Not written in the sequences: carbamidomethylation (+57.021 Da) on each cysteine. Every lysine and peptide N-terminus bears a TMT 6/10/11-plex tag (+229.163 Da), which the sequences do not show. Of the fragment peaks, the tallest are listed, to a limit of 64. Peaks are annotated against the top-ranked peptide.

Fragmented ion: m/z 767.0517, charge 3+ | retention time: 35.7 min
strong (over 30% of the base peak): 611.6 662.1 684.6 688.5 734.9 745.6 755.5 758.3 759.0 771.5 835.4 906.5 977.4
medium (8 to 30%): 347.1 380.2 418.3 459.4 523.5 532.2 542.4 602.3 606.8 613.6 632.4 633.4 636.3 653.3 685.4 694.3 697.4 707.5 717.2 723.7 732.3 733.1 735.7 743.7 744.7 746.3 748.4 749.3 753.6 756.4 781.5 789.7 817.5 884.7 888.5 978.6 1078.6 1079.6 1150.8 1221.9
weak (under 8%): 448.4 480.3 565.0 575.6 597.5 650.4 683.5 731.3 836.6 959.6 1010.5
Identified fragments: 347.1: y3 | 418.3: y4 | 532.2: y5 | 542.4: b3 | 575.6: y12 2+ | 611.6: b11 2+ | 613.6: b4 | 632.4: y13 2+ | 633.4: y6 | 662.1: b12 2+ | 684.6: b5 | 685.4: b5 M+1 | 688.5: b13-H2O 2+ | 697.4: b13 2+ | 731.3: y7-NH3 | 733.1: b14 2+ | 748.4: y7 | 753.6: b6-H2O | 771.5: b6 | 817.5: y8-H2O | 835.4: y8 | 836.6: y8 M+1 | 884.7: b17 2+ | 888.5: y9-H2O | 906.5: y9 | 959.6: y10-H2O | 977.4: y10 | 978.6: y10 M+1 | 1078.6: y11 | 1079.6: y11 M+1 | 1150.8: b10 | 1221.9: b11
Top hit: IQAAASPPANATAASDTNAGDR (high, 99%)
Precursor mass error: -3.1 ppm; Explained intensity: 59%; Bonds covered: 15 of 21; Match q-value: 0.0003; Protein match: Glycogen synthase kinase-3 beta (Gsk3b, Q9WV60); Position in protein: 384-405; Species: Mus musculus; Order taken from the database: I1-A3, P7-A9, G20-R22

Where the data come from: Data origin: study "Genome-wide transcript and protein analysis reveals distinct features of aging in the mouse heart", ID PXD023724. The specimen is from Mus musculus. Sample details: strain: Diversity Outbred; material: heart; mixed in run: 10 mice of ages 6, 12 and 18 months, both sexes. The proteins underwent trypsin digestion. The peptide ions were fragmented by CID; the mass spectrometer was Orbitrap Fusion. Fragment tolerance: 0.5 m/z.